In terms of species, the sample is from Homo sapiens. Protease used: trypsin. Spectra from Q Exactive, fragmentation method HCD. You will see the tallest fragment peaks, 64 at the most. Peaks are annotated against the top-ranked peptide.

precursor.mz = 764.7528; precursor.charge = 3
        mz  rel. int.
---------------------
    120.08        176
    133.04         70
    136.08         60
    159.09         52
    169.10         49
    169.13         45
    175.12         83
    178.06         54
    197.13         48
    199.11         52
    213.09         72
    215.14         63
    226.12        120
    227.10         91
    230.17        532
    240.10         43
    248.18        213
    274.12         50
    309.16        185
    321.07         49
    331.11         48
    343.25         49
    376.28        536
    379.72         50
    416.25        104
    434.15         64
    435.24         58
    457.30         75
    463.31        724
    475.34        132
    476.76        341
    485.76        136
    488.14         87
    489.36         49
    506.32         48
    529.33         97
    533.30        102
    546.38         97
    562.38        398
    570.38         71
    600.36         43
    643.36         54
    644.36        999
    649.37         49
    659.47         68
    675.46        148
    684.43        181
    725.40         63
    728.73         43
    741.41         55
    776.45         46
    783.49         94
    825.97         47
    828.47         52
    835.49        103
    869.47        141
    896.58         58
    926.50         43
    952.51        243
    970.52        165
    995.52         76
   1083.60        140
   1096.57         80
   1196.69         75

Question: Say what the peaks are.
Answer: 644.36 -> b3 | 463.31 -> y2 | 376.28 -> y1 | 230.17 -> cleaved tag | 562.38 -> y3 | 952.51 -> b6-H2O | 970.52 -> b6 | 675.46 -> y4 | 869.47 -> b5 | 1083.60 -> b7 | 226.12 -> int(PQ) | 416.25 -> b1 | 835.49 -> y5 | 529.33 -> b2 | 1096.57 -> y7 | 995.52 -> y6 | 1196.69 -> b8 | 213.09 -> int(DP) | 133.04 -> immonium C(cam) | 434.15 -> int(C(cam)C(cam)L) | 215.14 -> int(TL) | 741.41 -> b4 | 159.09 -> immonium W | 274.12 -> int(C(cam)L) | 321.07 -> int(C(cam)C(cam)) | 197.13 -> int(TL-H2O)

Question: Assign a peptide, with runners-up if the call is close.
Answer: (tmt)-WLDPQTLLTC(cam)C(cam)LVSK(tmt) - 0.99

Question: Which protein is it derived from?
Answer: F-box/WD repeat-containing protein 2 (FBXW2, Q9UKT8), residues 71 to 85.

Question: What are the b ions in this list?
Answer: b1, b2, b3, b4, b5, b6, b7 and b8.

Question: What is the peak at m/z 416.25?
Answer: The ion b1 gives the peak at m/z 416.25; it corresponds to the first residue (W), charge 1+.